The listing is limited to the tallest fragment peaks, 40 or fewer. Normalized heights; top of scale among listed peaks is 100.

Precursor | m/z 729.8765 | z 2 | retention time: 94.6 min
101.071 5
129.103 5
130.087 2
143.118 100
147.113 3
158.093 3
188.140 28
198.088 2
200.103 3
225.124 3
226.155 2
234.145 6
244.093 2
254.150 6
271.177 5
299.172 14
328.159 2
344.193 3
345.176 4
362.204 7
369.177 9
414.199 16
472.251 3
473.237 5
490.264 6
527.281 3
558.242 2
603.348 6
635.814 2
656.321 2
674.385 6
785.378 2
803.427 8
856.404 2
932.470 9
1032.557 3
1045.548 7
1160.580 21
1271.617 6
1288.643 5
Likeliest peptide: (cam)-LQDLEEALQQSK
Posterior probability: 0.85
Runners-up: none found
Formula: C61H103N17O24 | Calculated monoisotopic mass: 1457.7362 Da | Precursor mass error: +1.5 ppm | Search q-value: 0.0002 | Protein's organism: Homo sapiens
Ions assigned:
mz,ion
101.07,immonium Q
129.10,y1-H2O
130.09,y1-NH3
143.12,a1
147.11,y1
234.15,y2
244.09,int QD
271.18,a2
299.17,b2
344.19,y3-H2O
345.18,y3-NH3
362.20,y3
414.20,b3
472.25,y4-H2O
473.24,y4-NH3
490.26,y4
527.28,b4
603.35,y5
635.81,y11-H2O++
656.32,b5
674.39,y6
803.43,y7
856.40,b7
932.47,y8
1045.55,y9
1160.58,y10
1271.62,y11-NH3
1288.64,y11

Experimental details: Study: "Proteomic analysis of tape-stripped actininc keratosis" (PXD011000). The sample was obtained from Homo sapiens. Recorded for this sample: material: skin stratum corneum (tape strip); clinical group: normal skin. Protein digestion was performed with trypsin. Mass spectrometer: Q Exactive. Fragmentation method: HCD.